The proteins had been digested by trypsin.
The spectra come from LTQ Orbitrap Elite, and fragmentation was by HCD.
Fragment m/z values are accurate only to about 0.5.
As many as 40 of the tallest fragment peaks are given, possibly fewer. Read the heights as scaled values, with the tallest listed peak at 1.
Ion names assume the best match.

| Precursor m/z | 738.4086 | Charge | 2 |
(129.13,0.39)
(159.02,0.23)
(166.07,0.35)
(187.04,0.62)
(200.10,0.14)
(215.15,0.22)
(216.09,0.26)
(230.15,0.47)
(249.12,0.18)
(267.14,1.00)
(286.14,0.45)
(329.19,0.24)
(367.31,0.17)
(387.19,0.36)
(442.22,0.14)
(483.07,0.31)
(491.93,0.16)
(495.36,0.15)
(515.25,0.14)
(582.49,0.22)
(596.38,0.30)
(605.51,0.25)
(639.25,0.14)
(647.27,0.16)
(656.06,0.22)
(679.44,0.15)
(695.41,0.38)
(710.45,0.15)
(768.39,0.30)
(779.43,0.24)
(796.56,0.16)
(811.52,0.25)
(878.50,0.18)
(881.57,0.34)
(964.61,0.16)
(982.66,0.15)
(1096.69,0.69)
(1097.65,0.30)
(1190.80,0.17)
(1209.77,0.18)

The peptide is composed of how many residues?
Peptide length = 14 residues.

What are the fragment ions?
166.07 -> y1 +F, 267.14 -> y2 +T, 1190.80 -> y11, 187.04 -> b2 +DA, 286.14 -> b3 +V, 387.19 -> b4 +T, 515.25 -> b5 +K, 768.39 -> b8 +PGV, 881.57 -> b9 +I, 982.66 -> b10 +T, 491.93 -> b10 2+, 1096.69 -> b11 +N, 1209.77 -> b12 +I, 605.51 -> b12 2+, 656.06 -> b13 2+ +T, 249.12 -> y2-H2O, 964.61 -> b10-H2O, 159.02 -> a2, 1097.65 -> b11 isotope

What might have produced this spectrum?
DAVTKPGVITNITF (99%)

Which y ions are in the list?
y1, y2 and y11.

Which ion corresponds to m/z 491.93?
The m/z 491.93 peak is b10 2+, meaning the first 10 residues (DAVTKPGVIT), charge 2+.

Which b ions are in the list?
b2, b3, b4, b5, b8, b9, b10, b11, b12 and b13.

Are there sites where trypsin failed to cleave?
Zero.